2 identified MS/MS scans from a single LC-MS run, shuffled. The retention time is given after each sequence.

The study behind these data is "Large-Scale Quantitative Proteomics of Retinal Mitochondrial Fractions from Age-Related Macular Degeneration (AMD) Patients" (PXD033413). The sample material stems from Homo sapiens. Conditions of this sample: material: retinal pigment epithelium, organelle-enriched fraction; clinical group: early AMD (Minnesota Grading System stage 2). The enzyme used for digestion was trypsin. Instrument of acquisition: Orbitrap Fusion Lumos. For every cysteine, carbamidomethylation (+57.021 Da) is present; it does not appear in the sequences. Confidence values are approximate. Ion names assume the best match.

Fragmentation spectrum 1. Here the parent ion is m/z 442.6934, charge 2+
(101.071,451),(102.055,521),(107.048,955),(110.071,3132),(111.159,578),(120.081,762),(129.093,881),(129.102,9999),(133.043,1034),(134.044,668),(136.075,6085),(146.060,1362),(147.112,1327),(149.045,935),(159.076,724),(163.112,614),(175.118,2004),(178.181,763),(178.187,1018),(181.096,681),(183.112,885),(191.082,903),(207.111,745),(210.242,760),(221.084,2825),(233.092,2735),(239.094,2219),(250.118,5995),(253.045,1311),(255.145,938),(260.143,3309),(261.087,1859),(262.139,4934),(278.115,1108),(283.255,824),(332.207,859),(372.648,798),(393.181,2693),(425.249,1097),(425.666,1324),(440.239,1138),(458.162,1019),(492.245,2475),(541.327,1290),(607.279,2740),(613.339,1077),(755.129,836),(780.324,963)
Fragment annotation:
y(1): 134.044
imm(Y): 136.075
a(2): 250.118
b(2)-NH3: 261.087
y(2): 262.139
b(2): 278.115
y(3): 393.181
y(4): 492.245
y(5): 607.279
Call: NYDVMKD
Chance of being right: 0.98
RT: 28.8 min

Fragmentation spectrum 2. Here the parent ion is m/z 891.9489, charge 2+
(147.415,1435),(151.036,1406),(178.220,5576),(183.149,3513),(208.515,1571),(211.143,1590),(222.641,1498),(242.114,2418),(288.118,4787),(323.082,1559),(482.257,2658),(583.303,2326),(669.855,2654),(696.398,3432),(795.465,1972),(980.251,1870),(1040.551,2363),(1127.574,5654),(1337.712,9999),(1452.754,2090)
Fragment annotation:
int. PL-CO: 183.149
int. PL: 211.143
b(3)-H2O: 242.114
int. TAD: 288.118
y(4): 482.257
y(5): 583.303
y(6): 696.398
y(7): 795.465
y(9): 1040.551
y(10): 1127.574
y(12): 1337.712
y(13): 1452.754
Call: ASTADPLSNMVLTFSTK
Chance of being right: 0.99
RT: 129.7 min